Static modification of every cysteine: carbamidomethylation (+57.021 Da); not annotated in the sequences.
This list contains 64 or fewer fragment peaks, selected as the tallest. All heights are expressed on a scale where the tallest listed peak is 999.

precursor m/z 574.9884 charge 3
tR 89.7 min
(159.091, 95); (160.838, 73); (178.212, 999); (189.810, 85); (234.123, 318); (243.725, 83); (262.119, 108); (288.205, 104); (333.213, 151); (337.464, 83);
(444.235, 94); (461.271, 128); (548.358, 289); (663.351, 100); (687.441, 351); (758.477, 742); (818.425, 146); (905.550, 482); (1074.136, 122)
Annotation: y3 +SVK at 333.213; y4 +Q at 461.271; y6 +IL at 687.441; y7 +A at 758.477; y8 +F at 905.550; b2 +NF at 262.119; b6 at 818.425; a2 at 234.123
Leading candidate: NFSK(+114.04)NIFAILQSVK
Conf.: very likely
Modified residues: a diglycine remnant of ubiquitin on K4
Molecular formula: C79H127N21O22
Calculated mass: 1721.9465 Da
Explained intensity: 53%
Backbone bonds with an ion: 6 of 13
From protein: Parafibromin (CDC73, Q6P1J9)
Protein's organism: Homo sapiens
Precursor neutral mass: 1721.943 Da

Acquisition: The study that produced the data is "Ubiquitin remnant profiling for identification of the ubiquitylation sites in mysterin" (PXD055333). The sample material stems from Homo sapiens. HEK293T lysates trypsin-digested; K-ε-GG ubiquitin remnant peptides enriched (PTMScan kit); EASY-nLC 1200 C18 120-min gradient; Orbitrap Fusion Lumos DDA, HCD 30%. Recorded for this sample: strain: HEK293T; material: cells; genotype: mysterin RING finger mutant (H4014N) overexpression; extract: K-ε-GG ubiquitin remnant peptide enrichment. The digesting enzyme was trypsin. Mass spectrometer: Orbitrap Fusion Lumos. Fragmentation method: HCD.